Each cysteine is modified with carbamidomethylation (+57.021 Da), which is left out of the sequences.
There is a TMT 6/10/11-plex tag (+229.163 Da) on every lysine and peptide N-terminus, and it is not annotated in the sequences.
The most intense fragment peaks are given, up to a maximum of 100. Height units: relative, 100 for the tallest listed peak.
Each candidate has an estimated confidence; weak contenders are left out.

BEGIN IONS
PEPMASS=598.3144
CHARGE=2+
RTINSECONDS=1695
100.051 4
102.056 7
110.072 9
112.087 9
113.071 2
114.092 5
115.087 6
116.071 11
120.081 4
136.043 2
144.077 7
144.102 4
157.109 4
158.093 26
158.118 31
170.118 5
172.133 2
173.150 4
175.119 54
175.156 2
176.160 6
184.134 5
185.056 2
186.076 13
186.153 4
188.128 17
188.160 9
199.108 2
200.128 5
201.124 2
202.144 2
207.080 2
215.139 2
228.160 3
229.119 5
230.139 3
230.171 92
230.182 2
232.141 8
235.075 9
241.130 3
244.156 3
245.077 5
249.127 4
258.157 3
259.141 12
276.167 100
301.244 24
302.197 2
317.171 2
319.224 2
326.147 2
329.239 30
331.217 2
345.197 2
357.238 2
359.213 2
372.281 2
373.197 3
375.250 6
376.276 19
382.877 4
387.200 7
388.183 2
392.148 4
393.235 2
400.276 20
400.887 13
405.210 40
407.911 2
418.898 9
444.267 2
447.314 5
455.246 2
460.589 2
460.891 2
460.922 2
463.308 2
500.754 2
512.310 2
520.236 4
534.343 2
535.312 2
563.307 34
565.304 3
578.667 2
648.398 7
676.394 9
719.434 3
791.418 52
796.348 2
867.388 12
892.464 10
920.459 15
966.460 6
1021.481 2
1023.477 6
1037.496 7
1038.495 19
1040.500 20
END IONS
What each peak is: {"175.119": "y1", "276.167": "y2", "405.210": "y3", "520.236": "y4", "796.348": "y6", "867.388": "y7", "329.239": "b1", "400.276": "b2", "563.307": "b3", "676.394": "b4", "791.418": "b5", "920.459": "b6", "157.109": "y1-H2O", "158.093": "y1-NH3", "258.157": "y2-H2O", "259.141": "y2-NH3", "387.200": "y3-H2O", "388.183": "y3-NH3", "301.244": "a1", "372.281": "a2", "535.312": "a3", "648.398": "a4", "892.464": "a6", "201.124": "int ID-CO", "207.080": "int AM(+31.99)-CO", "229.119": "int ID", "235.075": "int AM(+31.99)", "245.077": "int DE", "392.148": "int M(+31.99)ID", "102.056": "immonium E", "112.087": "immonium R-NH3", "230.171": "cleaved tag"}
Top hit: VAM(+31.99)IDETR (90%)
Formula: C46[13C]4H87N12[15N]O18S; Precursor mass error: +2.1 ppm; Bonds covered: 7 of 7; From protein: MICOS complex subunit Mic60 (Immt, Q8CAQ8); Organism: Mus musculus; Observed mass: 1194.614 Da; Residues the ladder does not order: none

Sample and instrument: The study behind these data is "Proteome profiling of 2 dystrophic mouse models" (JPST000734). Sampled organism(s): Mus musculus. Recorded for this sample: strain: C57BL/6 background; material: tibialis anterior muscle; health: mixed: healthy and Duchenne muscular dystrophy models; multiplexed genotypes: wild type, mdx, mdx52 (3 mice each); fraction: IEF fraction 37. Protease for the digest: trypsin. Acquisition: HCD on Q Exactive.